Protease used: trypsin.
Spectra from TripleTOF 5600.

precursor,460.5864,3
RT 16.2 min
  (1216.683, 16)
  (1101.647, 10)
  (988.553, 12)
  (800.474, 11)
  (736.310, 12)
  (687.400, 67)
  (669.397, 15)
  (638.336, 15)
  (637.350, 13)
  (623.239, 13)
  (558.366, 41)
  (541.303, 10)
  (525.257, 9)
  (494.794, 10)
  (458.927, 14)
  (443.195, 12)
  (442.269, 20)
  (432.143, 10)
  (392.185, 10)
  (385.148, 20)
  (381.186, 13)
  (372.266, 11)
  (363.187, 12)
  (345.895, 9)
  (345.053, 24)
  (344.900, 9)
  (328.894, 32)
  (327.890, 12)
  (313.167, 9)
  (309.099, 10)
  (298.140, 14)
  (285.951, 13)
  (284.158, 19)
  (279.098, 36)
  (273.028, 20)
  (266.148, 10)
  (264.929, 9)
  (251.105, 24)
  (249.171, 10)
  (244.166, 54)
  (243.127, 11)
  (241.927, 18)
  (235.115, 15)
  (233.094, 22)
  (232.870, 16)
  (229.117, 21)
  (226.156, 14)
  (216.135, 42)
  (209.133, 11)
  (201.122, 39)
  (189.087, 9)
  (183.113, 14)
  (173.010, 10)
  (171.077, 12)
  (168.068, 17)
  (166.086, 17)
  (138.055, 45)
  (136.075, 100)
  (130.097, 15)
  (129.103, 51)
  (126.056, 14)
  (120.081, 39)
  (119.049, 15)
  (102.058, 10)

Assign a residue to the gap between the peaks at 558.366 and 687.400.
The difference is 129.034, which corresponds to glutamate (E), residue mass 129.043.

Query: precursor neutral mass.
1378.737 Da, from (m/z − 1.00728) × 3.

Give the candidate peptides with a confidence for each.
YDLSTIEVSKPK
Estimated confidence: very strong

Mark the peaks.
244.166  y2
372.266  y3
558.366  y5
687.400  y6
800.474  y7
988.553  y9
494.794  y9^2
1101.647  y10
1216.683  y11
279.098  b2
392.185  b3
129.103  y1-18
226.156  y2-18
442.269  y4-17
669.397  y6-18
251.105  a2
136.075  imm(Y)

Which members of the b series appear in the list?
b2 and b3.